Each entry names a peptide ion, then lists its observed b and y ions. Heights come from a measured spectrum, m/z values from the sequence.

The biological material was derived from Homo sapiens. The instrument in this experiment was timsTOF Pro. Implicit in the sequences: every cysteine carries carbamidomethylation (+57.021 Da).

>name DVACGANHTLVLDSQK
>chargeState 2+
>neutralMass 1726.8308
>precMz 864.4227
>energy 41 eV
M/Z,I(rel),Ion
362.203,61,y3
446.170,59,b4
477.230,63,y4
503.192,42,b5
574.229,91,b6
590.314,70,y5
688.272,96,b7
689.383,63,y6
802.467,100,y7
825.331,43,b8
903.515,77,y8
926.378,46,b9
1039.463,41,b10
1040.573,55,y9
1138.531,29,b11
1225.654,21,y11
1251.615,14,b12
1282.675,43,y12
1366.642,31,b13
1513.743,44,y14

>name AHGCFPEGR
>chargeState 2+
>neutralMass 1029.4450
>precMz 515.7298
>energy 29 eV
M/Z,I(rel),Ion
458.236,50,y4
605.304,50,y5
765.335,60,y6
822.356,100,y7
856.341,51,b8

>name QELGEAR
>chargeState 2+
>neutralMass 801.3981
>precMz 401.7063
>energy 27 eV
M/Z,I(rel),Ion
246.156,35,y2
375.199,55,y3
432.220,100,y4
545.304,53,y5
628.294,62,b6
674.347,26,y6

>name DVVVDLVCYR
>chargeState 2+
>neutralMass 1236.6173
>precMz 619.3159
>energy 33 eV
M/Z,I(rel),Ion
314.171,40,b3
338.182,37,y2
498.213,32,y3
597.281,38,y4
710.365,71,y5
825.392,70,y6
924.461,100,y7
1023.529,18,y8

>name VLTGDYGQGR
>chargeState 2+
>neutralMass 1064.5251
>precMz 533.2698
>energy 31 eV
M/Z,I(rel),Ion
360.199,58,y3
417.220,28,y4
580.284,89,y5
695.311,59,y6
752.332,44,y7
853.380,100,y8
966.464,37,y9

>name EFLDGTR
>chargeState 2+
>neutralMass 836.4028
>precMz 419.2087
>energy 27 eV
M/Z,I(rel),Ion
276.167,17,y2
333.188,66,y3
448.215,38,y4
561.299,100,y5
708.367,15,y6

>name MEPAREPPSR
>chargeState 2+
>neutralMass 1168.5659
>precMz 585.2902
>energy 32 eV
M/Z,I(rel),Ion
456.257,48,y4
585.281,100,b5
585.299,79,y5
741.400,32,y6
908.429,41,b8
995.461,46,b9

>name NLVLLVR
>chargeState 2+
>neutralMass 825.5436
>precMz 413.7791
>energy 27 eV
M/Z,I(rel),Ion
228.134,37,b2
274.187,39,y2
327.203,32,b3
387.271,24,y3
440.287,32,b4
500.355,92,y4
599.424,100,y5
712.508,19,y6

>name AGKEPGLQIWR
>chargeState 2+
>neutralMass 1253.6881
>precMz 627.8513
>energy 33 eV
M/Z,I(rel),Ion
361.198,45,y2
386.203,40,b4
474.282,30,y3
483.256,47,b5
653.362,35,b7
715.425,38,y5
772.446,35,y6
869.499,100,y7
998.542,18,y8

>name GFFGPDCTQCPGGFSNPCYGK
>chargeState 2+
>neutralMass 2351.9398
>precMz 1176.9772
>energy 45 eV
M/Z,I(rel),Ion
352.166,77,b3
624.281,100,y5
781.297,39,b7
825.356,19,y7
1010.404,48,b9
1029.446,48,y9
1170.434,52,b10
1183.520,33,y11
1267.487,36,b11

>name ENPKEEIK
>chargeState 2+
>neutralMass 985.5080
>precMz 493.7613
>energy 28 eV
M/Z,I(rel),Ion
260.197,100,y2
518.282,78,y4
598.283,29,b5
646.377,85,y5
727.326,53,b6
743.430,35,y6
857.473,49,y7